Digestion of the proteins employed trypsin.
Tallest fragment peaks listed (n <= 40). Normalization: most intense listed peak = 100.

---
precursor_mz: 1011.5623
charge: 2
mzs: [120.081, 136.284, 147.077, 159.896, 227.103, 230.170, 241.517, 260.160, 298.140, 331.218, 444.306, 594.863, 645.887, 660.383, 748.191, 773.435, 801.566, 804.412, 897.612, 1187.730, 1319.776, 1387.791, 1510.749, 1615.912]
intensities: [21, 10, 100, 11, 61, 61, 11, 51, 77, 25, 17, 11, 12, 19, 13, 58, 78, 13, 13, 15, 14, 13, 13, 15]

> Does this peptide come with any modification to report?
Yes (a TMT 6/10/11-plex tag on the N-terminus and a TMT 6/10/11-plex tag on K3).

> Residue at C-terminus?
Glutamine (Q)

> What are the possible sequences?
(+229.16)-TLK(+229.16)PGTMMPEAFLQ (confidence 0.99)

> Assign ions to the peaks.
147.077 y1 | 260.160 y2 | 331.218 b1 | 444.306 b2 | 801.566 b3 | 1187.730 b7 | 1615.912 b11 | 227.103 int. PE | 298.140 int. PEA | 120.081 imm F | 230.170 tag ion

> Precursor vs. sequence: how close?
Using the theoretical m/z of 1011.5620, one obtains an error of +0.3 ppm.